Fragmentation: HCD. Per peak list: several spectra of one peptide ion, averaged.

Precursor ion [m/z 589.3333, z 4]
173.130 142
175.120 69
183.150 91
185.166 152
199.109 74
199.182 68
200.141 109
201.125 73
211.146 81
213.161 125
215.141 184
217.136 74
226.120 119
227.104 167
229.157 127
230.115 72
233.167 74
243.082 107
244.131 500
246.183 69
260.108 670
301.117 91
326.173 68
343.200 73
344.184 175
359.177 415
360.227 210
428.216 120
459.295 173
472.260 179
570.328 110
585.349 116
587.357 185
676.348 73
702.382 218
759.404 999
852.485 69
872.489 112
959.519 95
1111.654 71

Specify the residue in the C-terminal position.
Lysine (K)

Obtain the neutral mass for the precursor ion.
From (m/z − 1.00728) × 4 we get 2353.304 Da.

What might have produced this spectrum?
MQVILLDKVANLGSLGDQVNVK
Confidence: confident

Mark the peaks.
173.130 int SL-CO | 185.166 int VI-CO | 201.125 int SL | 213.161 int VI | 229.157 y2-NH3 | 243.082 b2-NH3 | 244.131 int DK | 246.183 y2 | 260.108 b2 | 301.117 int GDQ | 343.200 y3-NH3 | 359.177 b3 | 360.227 y3 | 459.295 y4 | 472.260 b4 | 570.328 y5-NH3 | 585.349 b5 | 587.357 y5 | 702.382 y6 | 759.404 y7 | 872.489 y8 | 959.519 y9 | 1111.654 b10

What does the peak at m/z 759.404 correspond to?
The signal at m/z 759.404 corresponds to y7, namely the last 7 residues (GDQVNVK), charge 1+.